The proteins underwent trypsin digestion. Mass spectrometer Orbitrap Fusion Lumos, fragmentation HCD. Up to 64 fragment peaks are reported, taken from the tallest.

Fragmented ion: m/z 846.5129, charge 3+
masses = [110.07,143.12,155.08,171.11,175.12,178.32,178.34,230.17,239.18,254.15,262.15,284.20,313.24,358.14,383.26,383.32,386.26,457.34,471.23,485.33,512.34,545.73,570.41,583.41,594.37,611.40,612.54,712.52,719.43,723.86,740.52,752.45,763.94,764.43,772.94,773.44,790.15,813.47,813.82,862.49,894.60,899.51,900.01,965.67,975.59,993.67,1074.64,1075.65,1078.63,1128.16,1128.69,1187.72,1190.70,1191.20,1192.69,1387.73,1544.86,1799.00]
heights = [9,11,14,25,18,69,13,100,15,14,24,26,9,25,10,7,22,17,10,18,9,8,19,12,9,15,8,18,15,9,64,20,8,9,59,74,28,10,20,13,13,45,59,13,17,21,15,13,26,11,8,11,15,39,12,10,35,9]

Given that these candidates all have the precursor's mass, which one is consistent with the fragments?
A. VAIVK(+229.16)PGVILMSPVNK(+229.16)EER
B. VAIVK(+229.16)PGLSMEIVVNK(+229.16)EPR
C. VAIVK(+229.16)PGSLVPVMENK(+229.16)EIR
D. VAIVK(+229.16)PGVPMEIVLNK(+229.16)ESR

Selected: D, VAIVK(+229.16)PGVPMEIVLNK(+229.16)ESR.

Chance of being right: 99%
Explained peaks: whole tag = 230.17 | y11^2 13C = 773.44 | b5 = 740.52 | y14^2 13C = 900.01 | y11^2 = 772.94 | y14^2 = 899.51 | y11 = 1544.86 | b3 = 284.20 | int(PME) = 358.14 | b2 = 171.11 | y2 = 262.15 | b8 = 993.67 | int(IVK(+229.16)) = 570.41 | a5 = 712.52 | y1 = 175.12 | y6 = 975.59 | y7 = 1074.64 | int(VK(+229.16)PG) = 611.40 | int(PGV) = 254.15 | b7 = 894.60 | y5 = 862.49 | a8 = 965.67 | a2 = 143.12 | y8 = 1187.72 | b4 = 383.26 | int(PMEI) = 471.23 | y12-H2O^2 = 813.47 | y8^2 = 594.37 | int(K(+229.16)PG) = 512.34 | y11-NH3^2 = 764.43